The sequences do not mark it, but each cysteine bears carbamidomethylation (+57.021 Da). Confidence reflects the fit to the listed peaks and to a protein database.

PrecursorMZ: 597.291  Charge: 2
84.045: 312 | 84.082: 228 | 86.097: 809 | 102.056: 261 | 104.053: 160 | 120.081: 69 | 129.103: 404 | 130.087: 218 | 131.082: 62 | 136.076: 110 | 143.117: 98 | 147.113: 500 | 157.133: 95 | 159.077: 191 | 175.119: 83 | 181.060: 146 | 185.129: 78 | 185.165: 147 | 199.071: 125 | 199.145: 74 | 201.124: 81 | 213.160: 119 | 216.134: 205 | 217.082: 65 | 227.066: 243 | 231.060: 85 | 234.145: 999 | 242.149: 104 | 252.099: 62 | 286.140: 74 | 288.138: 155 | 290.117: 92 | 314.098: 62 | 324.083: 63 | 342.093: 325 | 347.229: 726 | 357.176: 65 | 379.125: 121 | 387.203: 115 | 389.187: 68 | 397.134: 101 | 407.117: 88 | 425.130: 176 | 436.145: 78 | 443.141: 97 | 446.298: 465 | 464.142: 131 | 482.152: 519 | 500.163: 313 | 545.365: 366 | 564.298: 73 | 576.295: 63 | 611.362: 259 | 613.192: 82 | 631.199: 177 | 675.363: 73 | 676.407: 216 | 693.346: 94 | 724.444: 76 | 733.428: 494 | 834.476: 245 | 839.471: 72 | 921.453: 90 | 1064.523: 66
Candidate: EN(+0.98)DTGMVVLSK (confident)
Share of listed intensity explained: 73%
Bonds covered: 9 of 10
Protein match: Small ribosomal subunit protein bS1 (rpsA, Q1D5U8)
Species: Myxococcus xanthus
Observed mass: 1192.567 Da
Order not fixed by the main ion series: N2-D3
Labelled peaks: y1 at 147.113 | y2 at 234.145 | y3 at 347.229 | y4 at 446.298 | y5 at 545.365 | y6 at 676.407 | y7 at 733.428 | y8 at 834.476 | y10 at 1064.523 | y1-H2O at 129.103 | y1-NH3 at 130.087 | y2-H2O at 216.134 | b2-H2O at 227.066 | b3-H2O at 342.093 | b4-H2O at 443.141 | b5-H2O at 500.163 | b6-H2O at 631.199 | a1 at 102.056 | a2 at 217.082 | int TG-CO at 131.082 | int TG at 159.077 | int VL-CO at 185.165 | int VV at 199.145 | int LS at 201.124 | int VL at 213.160 | int N(+0.98)D at 231.060 | int GMV at 288.138 | int TGM at 290.117 | int GMVV at 387.203 | int TGMV at 389.187 | imm(E-H2O) at 84.045 | imm(K-NH3) at 84.082 | imm(L/I) at 86.097 | imm(M) at 104.053

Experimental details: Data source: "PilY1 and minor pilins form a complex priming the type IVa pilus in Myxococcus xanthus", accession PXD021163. The sample derives from Myxococcus xanthus DK 1622. Sample details: strain: DK1622 derivative. Protease used: trypsin. Data acquired on Q Exactive.